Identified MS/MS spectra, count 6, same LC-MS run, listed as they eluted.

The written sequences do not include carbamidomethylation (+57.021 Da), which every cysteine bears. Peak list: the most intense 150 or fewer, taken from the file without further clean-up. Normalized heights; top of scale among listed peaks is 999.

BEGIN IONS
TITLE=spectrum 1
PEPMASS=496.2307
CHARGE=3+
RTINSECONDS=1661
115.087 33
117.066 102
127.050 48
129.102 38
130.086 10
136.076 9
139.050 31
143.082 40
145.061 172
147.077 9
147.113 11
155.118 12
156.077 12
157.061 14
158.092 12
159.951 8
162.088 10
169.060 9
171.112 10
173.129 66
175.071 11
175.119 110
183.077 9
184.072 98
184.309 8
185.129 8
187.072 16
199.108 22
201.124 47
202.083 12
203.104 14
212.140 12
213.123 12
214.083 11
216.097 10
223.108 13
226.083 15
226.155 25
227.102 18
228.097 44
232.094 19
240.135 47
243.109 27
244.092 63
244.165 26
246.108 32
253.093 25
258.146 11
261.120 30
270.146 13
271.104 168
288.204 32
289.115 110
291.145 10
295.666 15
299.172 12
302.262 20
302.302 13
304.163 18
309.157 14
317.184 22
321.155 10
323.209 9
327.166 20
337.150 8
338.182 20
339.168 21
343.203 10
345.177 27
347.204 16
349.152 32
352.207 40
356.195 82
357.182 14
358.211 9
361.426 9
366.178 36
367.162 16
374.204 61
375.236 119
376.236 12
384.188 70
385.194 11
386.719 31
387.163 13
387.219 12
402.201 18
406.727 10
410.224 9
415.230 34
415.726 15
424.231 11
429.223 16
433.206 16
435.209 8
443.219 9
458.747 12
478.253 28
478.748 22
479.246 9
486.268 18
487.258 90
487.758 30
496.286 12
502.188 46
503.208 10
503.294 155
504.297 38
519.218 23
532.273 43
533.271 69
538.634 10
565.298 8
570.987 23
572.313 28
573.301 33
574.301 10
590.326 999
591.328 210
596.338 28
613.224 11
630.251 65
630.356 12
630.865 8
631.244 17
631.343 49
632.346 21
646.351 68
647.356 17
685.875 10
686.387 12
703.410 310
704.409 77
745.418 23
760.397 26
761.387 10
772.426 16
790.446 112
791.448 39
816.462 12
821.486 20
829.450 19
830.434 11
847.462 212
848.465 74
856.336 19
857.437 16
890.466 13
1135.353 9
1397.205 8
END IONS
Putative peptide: RDDDQPEVVEER (90%)
Modified residues: none | Chemical formula: C59H95N19O26 | Theoretical neutral mass: 1485.6696 Da | Precursor mass error: +0.5 ppm | Protein: GTP:AMP phosphotransferase, mitochondrial (Esi_0091_0096, D7G8S6) | Organism: Ectocarpus siliculosus
Assignments: [(158.092, "y1-NH3"), (175.119, "y1"), (304.163, "y2"), (387.163, "b3"), (429.223, "y7 2+"), (433.206, "y3"), (502.188, "b4"), (532.273, "y4"), (613.224, "b5-NH3"), (630.251, "b5"), (631.343, "y5"), (632.346, "y5 iso1"), (856.336, "b7"), (857.437, "y7")]
Probable co-eluting peptide: GSGSISQSLR (2+), giving b2 145.061, b3 202.083, y2 288.204, b4 289.115, y3 375.236, b5 402.201, y4 503.294, y5 590.326, y6 703.410, y7 790.446, y8 847.462

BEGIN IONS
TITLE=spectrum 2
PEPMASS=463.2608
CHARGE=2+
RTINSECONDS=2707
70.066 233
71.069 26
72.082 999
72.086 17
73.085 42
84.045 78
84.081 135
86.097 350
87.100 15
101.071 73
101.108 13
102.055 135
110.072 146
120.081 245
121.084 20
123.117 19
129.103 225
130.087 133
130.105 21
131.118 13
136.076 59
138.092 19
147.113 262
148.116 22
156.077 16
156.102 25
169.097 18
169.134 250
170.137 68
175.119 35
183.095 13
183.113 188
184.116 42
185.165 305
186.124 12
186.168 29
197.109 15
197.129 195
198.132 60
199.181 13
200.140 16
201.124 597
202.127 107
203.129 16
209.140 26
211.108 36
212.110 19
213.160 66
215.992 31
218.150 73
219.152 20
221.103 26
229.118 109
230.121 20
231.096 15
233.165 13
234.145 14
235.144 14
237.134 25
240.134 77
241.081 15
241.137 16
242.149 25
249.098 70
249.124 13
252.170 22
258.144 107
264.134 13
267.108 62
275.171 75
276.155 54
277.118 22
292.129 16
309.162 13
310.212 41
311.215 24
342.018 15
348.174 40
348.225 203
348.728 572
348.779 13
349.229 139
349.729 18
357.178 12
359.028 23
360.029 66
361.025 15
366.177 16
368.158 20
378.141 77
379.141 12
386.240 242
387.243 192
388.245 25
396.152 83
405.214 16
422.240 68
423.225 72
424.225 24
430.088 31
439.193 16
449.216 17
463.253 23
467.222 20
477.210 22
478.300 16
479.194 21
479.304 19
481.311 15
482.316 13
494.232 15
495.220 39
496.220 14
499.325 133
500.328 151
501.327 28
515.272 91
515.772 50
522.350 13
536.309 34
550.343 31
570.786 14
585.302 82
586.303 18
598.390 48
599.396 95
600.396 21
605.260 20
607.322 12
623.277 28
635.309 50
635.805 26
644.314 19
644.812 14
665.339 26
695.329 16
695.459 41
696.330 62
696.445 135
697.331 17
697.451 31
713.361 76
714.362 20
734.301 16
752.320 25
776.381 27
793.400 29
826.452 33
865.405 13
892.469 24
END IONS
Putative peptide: VLQYFGAK (99%)
Modified residues: none | Chemical formula: C45H68N10O11 | Theoretical neutral mass: 924.5069 Da | Precursor mass error: +0.2 ppm | Protein: Protein disulfide-isomerase (Pdi3, D7FM90) | Organism: Ectocarpus siliculosus
Assignments: [(72.082, "imm. V"), (73.085, "imm. V iso1"), (84.045, "imm. Q-NH3"), (84.081, "imm. K-NH3"), (86.097, "imm. L/I"), (87.100, "imm. L/I iso1"), (101.071, "imm. Q"), (101.108, "imm. K"), (120.081, "imm. F"), (121.084, "imm. F iso1"), (129.103, "y1-H2O"), (130.087, "y1-NH3"), (130.105, "y1-H2O iso1"), (136.076, "imm. Y"), (147.113, "y1"), (148.116, "y1 iso1"), (185.165, "a2"), (186.168, "a2 iso1"), (200.140, "y2-H2O"), (201.124, "y2-NH3"), (202.127, "y2-NH3 iso1"), (203.129, "y2-NH3 iso2"), (213.160, "b2"), (218.150, "y2"), (219.152, "y2 iso1"), (242.149, "int LQ"), (258.144, "y3-NH3"), (264.134, "int QY-CO"), (275.171, "y3"), (292.129, "int QY"), (368.158, "int YFG"), (405.214, "y4-NH3"), (422.240, "y4"), (496.220, "int QYFG"), (585.302, "y5"), (586.303, "y5 iso1"), (696.330, "y6-NH3"), (697.331, "y6-NH3 iso1"), (713.361, "y6"), (714.362, "y6 iso1"), (826.452, "y7")]

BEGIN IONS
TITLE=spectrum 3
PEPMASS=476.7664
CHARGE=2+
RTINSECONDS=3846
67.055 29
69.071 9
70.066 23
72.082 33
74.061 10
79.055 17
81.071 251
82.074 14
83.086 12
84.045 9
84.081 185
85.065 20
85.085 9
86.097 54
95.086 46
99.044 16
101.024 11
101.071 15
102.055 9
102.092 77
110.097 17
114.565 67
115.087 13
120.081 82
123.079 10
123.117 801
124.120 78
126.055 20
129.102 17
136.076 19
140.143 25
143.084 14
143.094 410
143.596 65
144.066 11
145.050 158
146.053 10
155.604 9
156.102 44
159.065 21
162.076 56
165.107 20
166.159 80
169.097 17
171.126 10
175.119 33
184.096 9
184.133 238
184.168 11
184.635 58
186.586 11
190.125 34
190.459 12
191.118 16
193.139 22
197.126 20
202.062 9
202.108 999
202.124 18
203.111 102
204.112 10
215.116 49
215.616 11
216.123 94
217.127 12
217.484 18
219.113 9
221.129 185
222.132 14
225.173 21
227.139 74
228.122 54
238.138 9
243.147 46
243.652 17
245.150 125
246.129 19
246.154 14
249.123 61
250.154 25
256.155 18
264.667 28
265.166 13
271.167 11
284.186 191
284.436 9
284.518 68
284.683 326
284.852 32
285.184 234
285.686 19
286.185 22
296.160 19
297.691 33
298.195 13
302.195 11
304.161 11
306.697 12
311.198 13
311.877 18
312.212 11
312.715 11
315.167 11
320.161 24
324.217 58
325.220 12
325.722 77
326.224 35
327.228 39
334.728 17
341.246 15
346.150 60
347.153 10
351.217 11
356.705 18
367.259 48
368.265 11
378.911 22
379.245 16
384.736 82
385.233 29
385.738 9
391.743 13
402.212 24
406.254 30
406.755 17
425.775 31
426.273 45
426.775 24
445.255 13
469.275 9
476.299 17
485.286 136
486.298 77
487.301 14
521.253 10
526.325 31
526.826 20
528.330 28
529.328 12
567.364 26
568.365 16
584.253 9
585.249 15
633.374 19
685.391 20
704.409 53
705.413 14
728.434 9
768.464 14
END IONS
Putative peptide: TFAFPLTR (90%)
Modified residues: none | Chemical formula: C46H69N11O11 | Theoretical neutral mass: 951.5178 Da | Precursor mass error: +0.5 ppm | Protein: Carboxyl-terminal protease (Esi_0049_0096, D7G2Y9) | Organism: Ectocarpus siliculosus
Assignments: [(70.066, "imm. P"), (74.061, "a1"), (86.097, "imm. L/I"), (120.081, "imm. F"), (175.119, "y1"), (221.129, "a2"), (222.132, "a2 iso1"), (243.652, "y4 2+"), (249.123, "b2"), (320.161, "b3"), (469.275, "y4-NH3"), (486.298, "y4"), (487.301, "y4 iso1"), (633.374, "y5"), (704.409, "y6"), (705.413, "y6 iso1")]

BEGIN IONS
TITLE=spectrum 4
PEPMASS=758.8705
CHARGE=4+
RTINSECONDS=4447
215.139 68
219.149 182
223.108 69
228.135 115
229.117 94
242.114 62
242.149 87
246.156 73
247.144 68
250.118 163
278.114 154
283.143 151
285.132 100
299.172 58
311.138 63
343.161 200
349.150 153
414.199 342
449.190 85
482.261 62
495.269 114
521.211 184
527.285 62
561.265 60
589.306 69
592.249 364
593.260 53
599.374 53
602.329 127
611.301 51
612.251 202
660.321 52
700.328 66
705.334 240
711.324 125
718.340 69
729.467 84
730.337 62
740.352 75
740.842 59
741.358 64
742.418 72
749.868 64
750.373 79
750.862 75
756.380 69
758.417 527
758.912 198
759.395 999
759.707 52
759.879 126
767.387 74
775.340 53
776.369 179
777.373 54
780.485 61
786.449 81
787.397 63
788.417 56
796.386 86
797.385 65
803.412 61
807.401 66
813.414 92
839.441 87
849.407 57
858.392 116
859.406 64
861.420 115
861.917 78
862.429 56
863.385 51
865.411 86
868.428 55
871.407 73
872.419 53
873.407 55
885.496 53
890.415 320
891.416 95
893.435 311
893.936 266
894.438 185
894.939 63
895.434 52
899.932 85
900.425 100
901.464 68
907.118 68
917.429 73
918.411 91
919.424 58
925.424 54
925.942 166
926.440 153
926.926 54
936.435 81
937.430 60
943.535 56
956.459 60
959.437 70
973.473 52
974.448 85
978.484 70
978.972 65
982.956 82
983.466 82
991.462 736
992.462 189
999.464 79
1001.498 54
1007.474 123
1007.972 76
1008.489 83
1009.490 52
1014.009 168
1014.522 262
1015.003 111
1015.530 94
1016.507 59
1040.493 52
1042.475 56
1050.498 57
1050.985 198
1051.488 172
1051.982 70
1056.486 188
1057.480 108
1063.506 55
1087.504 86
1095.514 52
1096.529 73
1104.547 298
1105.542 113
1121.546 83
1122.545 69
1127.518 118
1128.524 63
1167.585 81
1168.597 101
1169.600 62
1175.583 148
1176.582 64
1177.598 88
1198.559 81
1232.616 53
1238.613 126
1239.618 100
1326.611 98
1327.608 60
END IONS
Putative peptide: ALGM(ox)ETVFANALTGSNLGAAAGGADFNPHNK (90%)
Modified residues: oxidation on M4 | Chemical formula: C130H202N38O44S | Theoretical neutral mass: 3031.4458 Da | Precursor mass error: +2.3 ppm | Protein: glutamate dehydrogenase (NADP(+)) (GDH1, D8LK56) | Organism: Ectocarpus siliculosus
Assignments: [(242.149, "b3"), (495.269, "y4"), (700.328, "b7-H2O"), (718.340, "b7"), (756.380, "y6"), (849.407, "y18 2+"), (865.411, "b8"), (871.407, "y7"), (899.932, "y19 2+"), (925.424, "y8-NH3"), (936.435, "b9"), (956.459, "y20 2+"), (999.464, "y9"), (1040.493, "y22-NH3 2+"), (1050.498, "b10"), (1056.486, "y10"), (1057.480, "y10 iso1"), (1121.546, "b11"), (1122.545, "b11 iso1"), (1127.518, "y11"), (1128.524, "y11 iso1"), (1198.559, "y12"), (1326.611, "y14"), (1327.608, "y14 iso1")]

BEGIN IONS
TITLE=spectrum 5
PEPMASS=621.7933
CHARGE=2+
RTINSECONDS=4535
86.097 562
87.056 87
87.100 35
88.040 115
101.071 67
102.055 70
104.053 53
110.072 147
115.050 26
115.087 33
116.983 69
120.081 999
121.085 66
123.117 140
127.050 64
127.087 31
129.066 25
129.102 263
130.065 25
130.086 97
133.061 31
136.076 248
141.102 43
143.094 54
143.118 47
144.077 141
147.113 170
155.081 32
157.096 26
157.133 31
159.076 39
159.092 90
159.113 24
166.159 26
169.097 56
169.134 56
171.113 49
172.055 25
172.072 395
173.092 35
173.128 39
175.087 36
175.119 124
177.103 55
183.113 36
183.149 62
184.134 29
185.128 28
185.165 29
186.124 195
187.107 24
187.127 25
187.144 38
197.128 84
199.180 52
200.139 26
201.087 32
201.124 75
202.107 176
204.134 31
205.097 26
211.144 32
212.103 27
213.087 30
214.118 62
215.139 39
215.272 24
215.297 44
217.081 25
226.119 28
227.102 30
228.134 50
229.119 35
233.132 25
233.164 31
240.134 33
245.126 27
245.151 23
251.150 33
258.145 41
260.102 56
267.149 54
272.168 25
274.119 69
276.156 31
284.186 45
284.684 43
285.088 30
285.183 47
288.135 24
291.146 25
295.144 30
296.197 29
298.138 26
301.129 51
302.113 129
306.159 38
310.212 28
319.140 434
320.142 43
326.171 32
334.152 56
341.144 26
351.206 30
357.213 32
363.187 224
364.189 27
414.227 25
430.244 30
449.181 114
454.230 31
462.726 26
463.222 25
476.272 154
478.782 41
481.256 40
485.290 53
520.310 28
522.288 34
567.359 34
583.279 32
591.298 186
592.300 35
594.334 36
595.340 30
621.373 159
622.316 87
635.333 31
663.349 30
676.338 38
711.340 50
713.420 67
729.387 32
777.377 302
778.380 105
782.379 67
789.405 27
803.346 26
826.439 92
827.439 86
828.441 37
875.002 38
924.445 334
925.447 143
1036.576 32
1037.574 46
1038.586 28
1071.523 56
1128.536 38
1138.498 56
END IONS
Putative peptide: NGFFWDISEK (99%)
Modified residues: none | Chemical formula: C59H79N13O17 | Theoretical neutral mass: 1241.5717 Da | Precursor mass error: +0.3 ppm | Protein: Uncharacterized protein (Esi_0043_0109, D8LN64) | Organism: Ectocarpus siliculosus
Assignments: [(86.097, "imm. L/I"), (87.056, "a1"), (87.100, "imm. L/I iso1"), (88.040, "imm. D"), (102.055, "imm. E"), (120.081, "imm. F"), (121.085, "imm. F iso1"), (129.102, "y1-H2O"), (130.086, "y1-NH3"), (144.077, "a2"), (147.113, "y1"), (159.092, "imm. W"), (172.072, "b2"), (173.128, "int IS-CO"), (177.103, "int GF-CO"), (183.113, "int IS-H2O"), (201.124, "int IS"), (205.097, "int GF"), (217.081, "int SE"), (229.119, "int DI"), (258.145, "y2-H2O"), (267.149, "int FF-CO"), (276.156, "y2"), (291.146, "a3"), (295.144, "int FF"), (301.129, "b3-H2O"), (302.113, "b3-NH3"), (319.140, "b3"), (320.142, "b3 iso1"), (363.187, "y3"), (364.189, "y3 iso1"), (449.181, "b4-NH3"), (462.726, "y7 2+"), (476.272, "y4"), (591.298, "y5"), (592.300, "y5 iso1"), (777.377, "y6"), (778.380, "y6 iso1"), (924.445, "y7"), (925.447, "y7 iso1"), (1071.523, "y8"), (1128.536, "y9")]

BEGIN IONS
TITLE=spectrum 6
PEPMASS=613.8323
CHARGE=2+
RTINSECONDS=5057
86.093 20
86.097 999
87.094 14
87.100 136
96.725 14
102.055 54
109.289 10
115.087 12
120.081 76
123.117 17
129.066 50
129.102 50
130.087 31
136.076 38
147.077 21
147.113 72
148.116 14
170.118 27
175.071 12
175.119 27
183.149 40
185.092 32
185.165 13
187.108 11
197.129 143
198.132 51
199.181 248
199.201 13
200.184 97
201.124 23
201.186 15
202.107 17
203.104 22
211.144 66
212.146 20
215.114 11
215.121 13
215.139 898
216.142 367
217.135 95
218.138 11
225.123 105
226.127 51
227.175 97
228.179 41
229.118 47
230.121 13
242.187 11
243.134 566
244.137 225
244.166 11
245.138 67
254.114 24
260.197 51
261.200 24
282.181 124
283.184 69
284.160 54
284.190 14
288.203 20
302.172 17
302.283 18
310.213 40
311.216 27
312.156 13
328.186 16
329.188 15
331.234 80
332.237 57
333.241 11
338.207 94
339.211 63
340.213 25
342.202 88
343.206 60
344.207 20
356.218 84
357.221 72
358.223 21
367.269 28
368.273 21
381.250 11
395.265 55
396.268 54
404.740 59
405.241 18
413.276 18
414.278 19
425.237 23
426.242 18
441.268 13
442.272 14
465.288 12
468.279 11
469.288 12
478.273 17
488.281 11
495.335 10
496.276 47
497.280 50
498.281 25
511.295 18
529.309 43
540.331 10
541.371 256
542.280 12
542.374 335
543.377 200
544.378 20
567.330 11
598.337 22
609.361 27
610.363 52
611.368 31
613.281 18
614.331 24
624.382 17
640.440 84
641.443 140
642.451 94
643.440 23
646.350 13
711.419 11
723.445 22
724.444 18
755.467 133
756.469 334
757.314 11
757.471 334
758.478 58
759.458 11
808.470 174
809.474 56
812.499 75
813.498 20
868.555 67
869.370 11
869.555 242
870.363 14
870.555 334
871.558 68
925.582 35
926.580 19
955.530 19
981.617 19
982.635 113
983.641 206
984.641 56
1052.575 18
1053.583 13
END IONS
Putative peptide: SSPFPLFYLR (99%)
Modified residues: none | Chemical formula: C61H87N13O14 | Theoretical neutral mass: 1225.6495 Da | Precursor mass error: +0.4 ppm | Protein: very-long-chain (3R)-3-hydroxyacyl-CoA dehydratase (Esi_0173_0023, D7FN17) | Organism: Ectocarpus siliculosus
Assignments: [(86.097, "imm. L/I"), (87.100, "imm. L/I iso1"), (120.081, "imm. F"), (136.076, "imm. Y"), (147.077, "a2"), (175.071, "b2"), (175.119, "y1"), (254.114, "b3-H2O"), (288.203, "y2"), (356.218, "y5 2+"), (404.740, "y6 2+"), (405.241, "y6 2+ iso1"), (478.273, "y7 2+"), (598.337, "y4"), (711.419, "y5"), (808.470, "y6"), (809.474, "y6 iso1"), (955.530, "y7")]
Probable co-eluting peptide: EIIIDVPLALK (2+), giving y1 147.113, b2 243.134, y2 260.197, y3 331.234, y5 541.371, y6 640.440, y7 755.467, y8 868.555

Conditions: Origin (species): Ectocarpus siliculosus. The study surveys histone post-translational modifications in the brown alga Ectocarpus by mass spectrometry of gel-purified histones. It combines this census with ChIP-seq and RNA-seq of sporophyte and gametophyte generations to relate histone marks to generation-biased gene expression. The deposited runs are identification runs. The proteins were cleaved with trypsin. Precursors were fragmented using HCD; instrument: Q Exactive HF-X.